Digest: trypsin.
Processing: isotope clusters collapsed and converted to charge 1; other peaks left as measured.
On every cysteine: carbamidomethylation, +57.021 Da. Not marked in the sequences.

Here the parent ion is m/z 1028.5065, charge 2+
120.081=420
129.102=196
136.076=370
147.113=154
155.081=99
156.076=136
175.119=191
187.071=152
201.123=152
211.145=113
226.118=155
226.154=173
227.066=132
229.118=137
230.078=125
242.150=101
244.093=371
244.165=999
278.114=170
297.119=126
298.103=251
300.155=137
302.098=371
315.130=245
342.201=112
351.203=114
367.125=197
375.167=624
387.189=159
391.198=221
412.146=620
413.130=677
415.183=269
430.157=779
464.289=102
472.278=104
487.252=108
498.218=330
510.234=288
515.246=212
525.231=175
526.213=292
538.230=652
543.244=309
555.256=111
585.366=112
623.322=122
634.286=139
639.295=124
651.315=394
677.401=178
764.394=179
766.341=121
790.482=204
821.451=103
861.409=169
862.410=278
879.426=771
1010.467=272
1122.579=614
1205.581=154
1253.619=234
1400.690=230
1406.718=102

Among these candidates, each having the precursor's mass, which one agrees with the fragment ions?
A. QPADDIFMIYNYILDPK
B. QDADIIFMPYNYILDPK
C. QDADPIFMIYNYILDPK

QDADIIFMPYNYILDPK (B). Ion matches (b and y): 5 for A, 11 for B and 7 for C.

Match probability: 0.99
Ions assigned: Imm-F = 120.08; y1-H2O = 129.10; Imm-Y = 136.08; y1 = 147.11; internal-DA = 187.07; internal-DI-CO = 201.12; y2-H2O = 226.15; b2-NH3 = 227.07; internal-DI = 229.12; b2 = 244.09; y2 = 244.17; internal-YN = 278.11; b3-H2O = 297.12; b3-NH3 = 298.10; internal-ADI = 300.16; internal-DAD = 302.10; b3 = 315.13; internal-DII = 342.20; internal-PYN = 375.17; internal-NYI = 391.20; b4-H2O = 412.15; b4-NH3 = 413.13; internal-DADI = 415.18; b4 = 430.16; y4 = 472.28; a5 = 515.25; b5-H2O = 525.23; b5-NH3 = 526.21; internal-PYNY = 538.23; b5 = 543.24; y5 = 585.37; b6-NH3 = 639.30; internal-PYNYI = 651.32; internal-PYNYIL = 764.39; y9 = 1122.58; y10 = 1253.62; y11 = 1400.69